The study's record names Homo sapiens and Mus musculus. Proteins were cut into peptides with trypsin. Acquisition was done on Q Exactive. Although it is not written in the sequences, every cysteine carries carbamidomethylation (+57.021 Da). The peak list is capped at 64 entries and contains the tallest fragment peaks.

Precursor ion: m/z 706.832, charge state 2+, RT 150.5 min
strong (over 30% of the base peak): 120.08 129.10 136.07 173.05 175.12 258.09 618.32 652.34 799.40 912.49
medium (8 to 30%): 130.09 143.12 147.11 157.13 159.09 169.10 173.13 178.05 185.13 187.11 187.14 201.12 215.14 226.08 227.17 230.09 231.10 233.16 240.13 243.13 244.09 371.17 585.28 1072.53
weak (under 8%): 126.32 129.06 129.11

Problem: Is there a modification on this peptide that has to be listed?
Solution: No modifications to list.

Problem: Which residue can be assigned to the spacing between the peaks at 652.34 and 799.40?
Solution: Subtraction gives 147.06, which matches the residue mass of phenylalanine (F) (147.07).

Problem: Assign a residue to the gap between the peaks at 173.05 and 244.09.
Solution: The step is 71.04; alanine (A) has residue mass 71.04 and matches it.

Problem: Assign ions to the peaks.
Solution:
- 175.12: y1 +R
- 652.34: y6
- 799.40: y7 +F
- 912.49: y8 +I
- 1072.53: y9 +C
- 585.28: y10(2+) +P
- 173.05: b2 +DG
- 244.09: b3 +A
- 226.08: b3-H2O
- 129.06: int GA
- 169.10: int AP
- 173.13: int TV-CO
- 201.12: int TV
- 230.09: int PC-CO
- 258.09: int PC
- 371.17: int PCI
- 120.08: imm F
- 136.07: imm Y

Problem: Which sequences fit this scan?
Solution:
* DGAPCIFGGTVYR, 99%

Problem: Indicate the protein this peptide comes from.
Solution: CCN family member 2 (CCN2, P29279, Homo sapiens), residues 99 to 111.

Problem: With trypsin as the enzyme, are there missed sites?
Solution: The peptide contains none.

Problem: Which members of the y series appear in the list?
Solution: y1, y6, y7, y8, y9 and y10.

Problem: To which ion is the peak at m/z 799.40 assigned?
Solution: m/z 799.40 corresponds to y7, i.e. the last 7 residues (FGGTVYR), charge 1+.